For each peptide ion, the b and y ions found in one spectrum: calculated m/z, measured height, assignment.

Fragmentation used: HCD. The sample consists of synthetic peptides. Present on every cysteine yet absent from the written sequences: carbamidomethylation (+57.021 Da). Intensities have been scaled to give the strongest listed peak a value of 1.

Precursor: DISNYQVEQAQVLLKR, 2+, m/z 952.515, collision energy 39
175.119:1.00 y1
229.118:0.79 b2
303.214:0.29 y2
316.150:0.20 b3
416.298:0.29 y3
430.193:0.07 b4
529.382:0.30 y4
593.257:0.28 b5
628.450:0.14 y5
756.509:0.24 y6
827.546:0.42 y7
955.605:0.50 y8
1084.647:0.90 y9
1183.716:0.74 y10
1311.774:0.32 y11
1474.838:0.18 y12

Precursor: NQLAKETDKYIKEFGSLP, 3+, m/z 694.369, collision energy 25
116.071:0.72 y1
229.155:0.06 y2
243.109:0.11 b2
356.193:0.05 b3
427.230:0.03 b4
514.772:0.02 b9 2+
596.304:0.03 b10 2+
652.846:0.08 b11 2+
684.367:0.02 b6
716.893:0.02 b12 2+
777.414:0.02 y7
781.415:0.02 b13 2+
854.949:0.03 b14 2+
863.457:0.05 y15 2+
883.460:0.02 b15 2+
890.498:0.02 y8
900.442:0.03 b8
919.999:0.08 y16 2+
926.976:0.20 b16 2+
983.518:0.98 b17 2+
984.028:1.00 y17 2+
1304.684:0.02 b11

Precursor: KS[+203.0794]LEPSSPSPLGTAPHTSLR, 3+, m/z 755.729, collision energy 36
175.119:0.19 y1
288.203:0.10 y2
355.701:0.13 y6 2+
476.283:0.17 y4
575.322:0.49 y11 2+
667.365:0.15 y13 2+
710.394:1.00 y6
781.432:0.36 y7
802.923:0.51 y16 2+
882.479:0.10 y8
895.452:0.56 b16 2+
939.501:0.71 y9
1149.637:0.64 y11
1333.722:0.39 y13
1604.839:0.46 y16

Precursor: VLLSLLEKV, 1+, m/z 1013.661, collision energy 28
213.160:0.19 b2
246.181:0.20 y2
326.244:0.21 b3
375.224:0.20 y3
413.276:0.60 b4
488.308:0.46 y4
526.360:1.00 b5
601.392:0.27 y5
639.444:0.46 b6
688.424:0.35 y6
768.487:0.47 b7
801.508:0.27 y7
896.582:0.25 b8
914.592:0.19 y8

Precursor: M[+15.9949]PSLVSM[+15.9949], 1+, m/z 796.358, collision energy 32
166.053:0.19 y1
245.095:0.73 b2
253.085:1.00 y2
332.127:0.24 b3
352.154:0.20 y3
445.212:0.57 b4
465.238:0.17 y4
544.280:0.74 b5
631.312:0.10 b6
649.323:0.14 y6

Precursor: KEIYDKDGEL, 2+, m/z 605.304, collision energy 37
132.102:0.33 y1
258.145:0.48 b2
371.229:0.52 b3
534.292:0.19 b4
539.756:0.10 b9 2+
561.288:0.86 y5
649.319:0.43 b5
676.315:0.71 y6
777.414:0.10 b6
839.378:1.00 y7
892.441:0.10 b7
952.462:0.43 y8
1078.505:0.05 b9
1081.505:0.19 y9

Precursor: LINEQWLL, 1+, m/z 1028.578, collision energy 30
227.175:0.52 b2
341.218:0.97 b3
470.261:0.76 b4
598.320:0.80 b5
784.399:1.00 b6
897.483:0.51 b7

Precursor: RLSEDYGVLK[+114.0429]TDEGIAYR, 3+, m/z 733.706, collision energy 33
175.119:0.11 y1
338.182:0.07 y2
357.224:0.01 b3
382.682:0.02 b6 2+
409.219:0.16 y3
411.193:0.02 b7 2+
486.267:0.03 b4
522.303:0.05 y4
579.325:0.32 y5
583.794:0.10 y9 2+
601.294:0.35 b5
638.338:0.03 b10 2+
640.336:0.05 y10 2+
689.870:0.01 y11 2+
708.367:0.39 y6
764.357:0.07 b6
821.379:0.61 b7
823.394:0.44 y7
920.447:0.60 b8
924.442:1.00 y8
1033.531:0.42 b9
1166.580:0.28 y9
1275.669:0.02 b10
1279.664:0.11 y10

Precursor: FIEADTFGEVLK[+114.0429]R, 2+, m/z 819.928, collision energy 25
175.119:0.20 y1
261.160:0.50 b2
390.202:0.35 b3
417.257:0.19 y2
461.239:0.18 b4
530.341:0.26 y3
532.298:0.02 y8 2+
576.266:0.20 b5
589.812:0.04 y9 2+
625.330:0.12 y10 2+
629.409:0.25 y4
677.314:0.18 b6
689.852:0.61 y11 2+
746.394:0.11 y12 2+
758.452:0.16 y5
815.473:1.00 y6
824.383:0.11 b7
881.404:0.05 b8
962.542:0.60 y7
1010.447:0.08 b9
1063.589:0.49 y8
1109.515:0.07 b10
1178.616:0.54 y9
1222.599:0.04 b11
1249.654:0.51 y10
1378.696:0.57 y11
1464.737:0.07 b12

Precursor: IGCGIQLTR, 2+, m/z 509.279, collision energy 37
171.113:0.14 b2
175.119:0.28 y1
276.167:0.12 y2
331.143:0.12 b3
388.165:0.03 b4
389.251:0.17 y3
424.226:0.04 y7 2+
517.309:0.40 y4
630.393:0.18 y5
687.415:0.66 y6
847.445:0.29 y7
904.467:1.00 y8